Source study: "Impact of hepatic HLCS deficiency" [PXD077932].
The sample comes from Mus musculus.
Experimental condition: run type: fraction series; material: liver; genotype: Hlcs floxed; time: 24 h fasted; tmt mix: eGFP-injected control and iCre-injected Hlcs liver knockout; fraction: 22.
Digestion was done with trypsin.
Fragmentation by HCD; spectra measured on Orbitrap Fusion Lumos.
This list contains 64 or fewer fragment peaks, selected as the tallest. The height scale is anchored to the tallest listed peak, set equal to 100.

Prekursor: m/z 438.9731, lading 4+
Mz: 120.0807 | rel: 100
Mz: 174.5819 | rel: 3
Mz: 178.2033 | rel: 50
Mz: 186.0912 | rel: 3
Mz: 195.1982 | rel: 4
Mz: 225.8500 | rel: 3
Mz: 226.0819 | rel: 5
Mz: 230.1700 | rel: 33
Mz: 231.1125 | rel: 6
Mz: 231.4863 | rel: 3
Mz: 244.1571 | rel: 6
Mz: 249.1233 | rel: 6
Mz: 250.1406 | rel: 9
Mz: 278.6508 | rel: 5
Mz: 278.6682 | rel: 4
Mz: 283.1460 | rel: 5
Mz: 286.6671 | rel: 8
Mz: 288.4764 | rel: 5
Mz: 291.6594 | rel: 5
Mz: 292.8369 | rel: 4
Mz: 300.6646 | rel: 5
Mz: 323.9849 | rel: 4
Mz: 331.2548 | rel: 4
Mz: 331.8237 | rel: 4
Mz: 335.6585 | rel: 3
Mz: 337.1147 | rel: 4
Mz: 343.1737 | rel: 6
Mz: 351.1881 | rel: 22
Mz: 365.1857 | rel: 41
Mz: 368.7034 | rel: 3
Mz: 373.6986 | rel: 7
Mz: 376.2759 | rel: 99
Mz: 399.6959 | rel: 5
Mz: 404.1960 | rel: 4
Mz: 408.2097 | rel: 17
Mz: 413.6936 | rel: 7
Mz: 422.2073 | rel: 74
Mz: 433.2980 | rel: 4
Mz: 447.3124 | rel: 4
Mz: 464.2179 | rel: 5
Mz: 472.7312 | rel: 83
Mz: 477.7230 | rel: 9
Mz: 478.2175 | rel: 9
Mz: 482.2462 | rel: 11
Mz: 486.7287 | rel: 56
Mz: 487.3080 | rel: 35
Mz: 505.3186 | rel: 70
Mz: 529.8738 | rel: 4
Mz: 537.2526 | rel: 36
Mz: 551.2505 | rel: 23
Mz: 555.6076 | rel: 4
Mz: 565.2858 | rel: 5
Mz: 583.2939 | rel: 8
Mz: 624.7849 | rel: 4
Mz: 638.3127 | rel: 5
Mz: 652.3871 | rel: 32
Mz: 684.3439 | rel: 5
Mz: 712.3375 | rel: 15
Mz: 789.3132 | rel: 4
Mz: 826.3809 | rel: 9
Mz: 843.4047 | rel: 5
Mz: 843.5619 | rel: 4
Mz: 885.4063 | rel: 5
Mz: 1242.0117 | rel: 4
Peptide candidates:
1. RRGETENEEFEK[+229.1629] (0.99)
Modified residues: a TMT 6/10/11-plex tag on K12; Backbone bonds with an ion: 8 of 11; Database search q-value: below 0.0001; Stretches of unproven order: R1-E4
Identified fragments: 376.28 y1+ | 505.32 y2+ | 652.39 y3+ | 250.14 b4++ | 300.66 b5++ | 365.19 b6++ | 843.40 b7+ | 422.21 b7++ | 486.73 b8++ | 551.25 b9++ | 624.78 b10++ | 487.31 y2-H2O+ | 244.16 y2-H2O++ | 482.25 b4-NH3+ | 583.29 b5-NH3+ | 291.66 b5-H2O++ | 712.34 b6-NH3+ | 826.38 b7-NH3+ | 413.69 b7-NH3++ | 477.72 b8-H2O++ | 478.22 b8-NH3++ | 343.17 int RGE | 120.08 Imm-F | 230.17 intact tag